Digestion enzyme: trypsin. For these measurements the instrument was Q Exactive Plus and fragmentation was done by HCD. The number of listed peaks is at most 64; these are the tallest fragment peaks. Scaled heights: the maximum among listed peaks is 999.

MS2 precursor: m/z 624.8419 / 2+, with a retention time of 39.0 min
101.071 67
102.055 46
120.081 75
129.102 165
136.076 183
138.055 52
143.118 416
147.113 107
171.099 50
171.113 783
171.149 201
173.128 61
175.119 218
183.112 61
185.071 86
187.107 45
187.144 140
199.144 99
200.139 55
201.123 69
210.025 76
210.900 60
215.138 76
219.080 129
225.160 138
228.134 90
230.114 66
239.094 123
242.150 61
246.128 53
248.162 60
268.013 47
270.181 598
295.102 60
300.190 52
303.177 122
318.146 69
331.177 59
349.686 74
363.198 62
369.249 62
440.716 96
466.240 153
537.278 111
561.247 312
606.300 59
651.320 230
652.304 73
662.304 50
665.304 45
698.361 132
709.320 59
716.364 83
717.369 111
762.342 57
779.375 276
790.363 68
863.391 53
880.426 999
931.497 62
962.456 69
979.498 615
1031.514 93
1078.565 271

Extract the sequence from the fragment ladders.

The precursor's neutral mass is 1247.669 Da, given m/z 624.8419 and charge 2+.

Reading the y ions from the C-terminus, with water plus a proton (19.018) as the start:
y1 175.119: +156.101 = R
y ion 303.177: +128.058 = a gap (could be Q, or A + G, in either order)
y ion 466.240: +163.063 = Y
y ion 537.278: +71.038 = A
y ion 651.320: +114.042 = N
y ion 779.375: +128.055 = Q
y ion 880.426: +101.051 = T
y ion 979.498: +99.072 = V
y ion 1078.565: +99.067 = V
From the last y ion to the intact peptide (MH+): 170.11 = a gap (could be A + V, or G + L/I, in either order)

From the N-terminus, the b series, with one proton (1.007) as its origin:
b2 171.113: +170.106 = a gap (could be A + V, or G + L/I, in either order)
b3 270.181: +99.068 = V
b4 369.249: +99.068 = V

That gives {170.106}VVTQNAY{128.058}R; these steps do not settle the rest.

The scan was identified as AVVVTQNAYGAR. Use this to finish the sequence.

- AV: calculated 170.106, observed 170.106
- GA: calculated 128.059, observed 128.058
Calculated mass 1247.662 Da; observed 1247.669 Da.

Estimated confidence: 0.90
What each peak is: y1 = 175.12; y3 = 303.18; y4 = 466.24; y5 = 537.28; y6 = 651.32; y7 = 779.38; y8 = 880.43; y8²⁺ = 440.72; y9 = 979.50; y10 = 1078.57; b2 = 171.11; b3 = 270.18; b4 = 369.25; a2 = 143.12; VV-CO internal = 171.15; VT-CO internal = 173.13; VT-H2O internal = 183.11; VV internal = 199.14; VT internal = 201.12; TQ internal = 230.11; VVT internal = 300.19; immonium Q = 101.07; immonium Y = 136.08